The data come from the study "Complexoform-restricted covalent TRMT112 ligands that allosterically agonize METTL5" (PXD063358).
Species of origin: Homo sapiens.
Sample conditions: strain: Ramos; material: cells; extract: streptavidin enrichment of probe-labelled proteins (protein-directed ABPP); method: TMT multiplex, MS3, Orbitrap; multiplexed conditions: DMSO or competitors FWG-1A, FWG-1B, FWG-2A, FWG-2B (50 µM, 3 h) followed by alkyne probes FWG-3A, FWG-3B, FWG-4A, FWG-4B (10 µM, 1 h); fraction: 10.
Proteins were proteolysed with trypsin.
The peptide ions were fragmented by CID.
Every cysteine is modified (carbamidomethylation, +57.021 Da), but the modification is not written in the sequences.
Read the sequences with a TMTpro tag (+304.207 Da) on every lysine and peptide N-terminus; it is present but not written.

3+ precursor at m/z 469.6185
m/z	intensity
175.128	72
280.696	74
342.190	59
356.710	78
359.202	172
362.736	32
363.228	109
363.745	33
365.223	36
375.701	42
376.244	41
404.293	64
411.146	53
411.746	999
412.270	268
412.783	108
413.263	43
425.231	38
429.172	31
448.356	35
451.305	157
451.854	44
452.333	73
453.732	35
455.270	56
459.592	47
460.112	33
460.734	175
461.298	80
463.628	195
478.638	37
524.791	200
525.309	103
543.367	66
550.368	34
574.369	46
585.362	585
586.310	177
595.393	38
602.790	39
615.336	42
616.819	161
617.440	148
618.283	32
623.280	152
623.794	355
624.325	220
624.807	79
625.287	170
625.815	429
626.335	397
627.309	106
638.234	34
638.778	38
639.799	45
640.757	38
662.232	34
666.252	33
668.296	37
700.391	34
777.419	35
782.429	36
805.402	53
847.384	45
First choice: VRFDILPSR
Probability: 98%
Not ruled out: none close
Theoretical neutral mass: 1405.8366 Da
Error: -2.1 ppm
Bond coverage: 5 of 8
Neutral mass: 1405.834 Da
Stretches of unproven order: P7-R9
Peak identities: 411.75 [b4²⁺], 585.36 [y5], 463.63 [precursor-H2O³⁺], 359.20 [y3], 280.70 [b2²⁺], 543.37 [b2-NH3], 404.29 [b1], 342.19 [y3-NH3], 455.27 [y4-NH3], 700.39 [y6]